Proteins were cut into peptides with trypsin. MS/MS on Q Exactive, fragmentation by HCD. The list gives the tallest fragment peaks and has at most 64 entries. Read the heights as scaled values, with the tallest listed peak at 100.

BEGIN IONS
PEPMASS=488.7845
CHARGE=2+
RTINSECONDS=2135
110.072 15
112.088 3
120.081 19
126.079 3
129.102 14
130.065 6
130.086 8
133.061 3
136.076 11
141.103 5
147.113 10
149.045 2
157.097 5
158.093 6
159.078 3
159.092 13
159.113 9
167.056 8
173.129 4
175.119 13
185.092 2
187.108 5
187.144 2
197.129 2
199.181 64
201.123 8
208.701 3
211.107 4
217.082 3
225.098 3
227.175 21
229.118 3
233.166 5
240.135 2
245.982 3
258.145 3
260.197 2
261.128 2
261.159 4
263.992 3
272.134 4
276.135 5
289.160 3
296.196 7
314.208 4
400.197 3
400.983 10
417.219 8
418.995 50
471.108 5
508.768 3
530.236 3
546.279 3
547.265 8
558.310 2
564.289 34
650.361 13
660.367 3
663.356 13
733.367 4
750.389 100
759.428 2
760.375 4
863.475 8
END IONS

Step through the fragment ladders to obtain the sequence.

Since the precursor at m/z 488.7845 has charge 2+, its neutral mass is 975.554 Da.

Here is the y series, read from the C-terminus and starting from water plus a proton (19.018):
y1 175.119: +156.101 = R
y2 289.160: +114.041 = N
y3 417.219: +128.059 = Q
y4 564.289: +147.070 = F
y5 663.356: +99.067 = V
y6 750.389: +87.033 = S
y7 863.475: +113.086 = L/I
End of the y ladder to MH+: 113.09 = L/I

Series: b; read from: N-terminus; start: a proton (1.007):
b2 227.175: +226.168 = maybe L/I + L/I
b3 314.208: +87.033 = S

The peptide assignment is LLSVFQNR, for which the calculated mass is 975.550 Da. The masses do not tell L from I, so that choice is not read from the ladders.

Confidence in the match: firm
Fragment assignments: immonium R-NH3 (112.088) | immonium F (120.081) | y1-NH3 (158.093) | int. SV-CO (159.113) | int. LS-CO (173.129) | y1 (175.119) | int. SV (187.108) | a2 (199.181) | int. LS (201.123) | b2 (227.175) | y2-NH3 (272.134) | int. FQ (276.135) | y2 (289.160) | b3-H2O (296.196) | b3 (314.208) | y3-NH3 (400.197) | y3 (417.219) | y4-H2O (546.279) | y4-NH3 (547.265) | y4 (564.289) | y5 (663.356) | y6-NH3 (733.367) | y6 (750.389) | y7 (863.475)